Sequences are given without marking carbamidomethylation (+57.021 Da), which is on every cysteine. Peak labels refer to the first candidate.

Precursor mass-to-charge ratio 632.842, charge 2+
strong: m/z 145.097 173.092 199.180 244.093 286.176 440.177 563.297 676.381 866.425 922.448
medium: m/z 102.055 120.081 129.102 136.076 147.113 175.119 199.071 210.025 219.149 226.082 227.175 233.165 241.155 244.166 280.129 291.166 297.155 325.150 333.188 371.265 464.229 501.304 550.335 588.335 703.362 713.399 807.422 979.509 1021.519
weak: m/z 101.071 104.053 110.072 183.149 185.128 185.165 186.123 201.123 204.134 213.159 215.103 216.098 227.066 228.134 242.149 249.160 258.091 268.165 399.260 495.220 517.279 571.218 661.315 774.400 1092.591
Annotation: 147.11 y1+, 204.13 y2+, 291.17 y3+, 501.30 y5+, 588.34 y6+, 703.36 y7+, 866.43 y8+, 979.51 y9+, 1092.59 y10+, 173.09 b2+, 286.18 b3+, 399.26 b4+, 129.10 y1-H2O+, 186.12 y2-H2O+, 268.17 b3-H2O+, 145.10 a2+, 371.27 a4+, 136.08 immonium Y
Top hit: TALIYDSPLSGK - 99%
Modified residues: none; Molecular formula: C57H93N13O19; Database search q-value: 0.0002; Observed mass: 1263.669 Da; Residues whose order the peaks leave open: T1-A2, P8-L9

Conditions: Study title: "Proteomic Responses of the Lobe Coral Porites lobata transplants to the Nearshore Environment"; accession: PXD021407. The sample was obtained from Porites lobata. Sample details: material: coral fragment; extract: host S9 post-mitochondrial protein fraction, tryptic digest. Cleavage enzyme: trypsin. Fragmentation by HCD; spectra measured on Q Exactive.